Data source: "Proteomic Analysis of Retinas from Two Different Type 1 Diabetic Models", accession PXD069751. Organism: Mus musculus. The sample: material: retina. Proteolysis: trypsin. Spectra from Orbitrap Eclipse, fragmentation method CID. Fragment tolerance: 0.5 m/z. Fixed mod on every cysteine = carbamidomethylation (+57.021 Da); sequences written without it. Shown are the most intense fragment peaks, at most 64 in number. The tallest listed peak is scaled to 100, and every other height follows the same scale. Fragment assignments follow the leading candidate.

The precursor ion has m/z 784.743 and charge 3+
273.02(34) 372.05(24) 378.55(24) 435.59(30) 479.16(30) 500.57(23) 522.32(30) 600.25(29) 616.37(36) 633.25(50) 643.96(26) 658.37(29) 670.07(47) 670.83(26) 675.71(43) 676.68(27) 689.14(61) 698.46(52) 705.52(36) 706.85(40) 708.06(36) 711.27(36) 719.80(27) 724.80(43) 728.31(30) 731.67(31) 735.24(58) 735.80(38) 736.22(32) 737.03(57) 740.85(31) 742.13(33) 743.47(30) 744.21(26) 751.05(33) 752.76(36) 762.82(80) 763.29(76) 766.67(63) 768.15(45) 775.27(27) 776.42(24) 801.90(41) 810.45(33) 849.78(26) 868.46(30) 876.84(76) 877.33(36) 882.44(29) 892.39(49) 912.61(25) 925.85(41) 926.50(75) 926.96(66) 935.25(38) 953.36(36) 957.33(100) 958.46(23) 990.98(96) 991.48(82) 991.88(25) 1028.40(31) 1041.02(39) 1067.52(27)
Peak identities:
957.33 y10
763.29 y15^2
876.84 y17^2
926.50 y18^2
990.98 y19^2
1041.02 y20^2
737.03 y21^3
273.02 b3
372.05 b4
600.25 b6
698.46 b13^2
658.37 y7-17
958.46 y10 iso1
First choice: SGQVEVNITEKPLPQGGPGSTTR
Probability: 0.90
Alternative assignments: none found
Monoisotopic mass: 2351.2081 Da | Bond coverage: 7 of 22 | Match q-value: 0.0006 | Organism: Mus musculus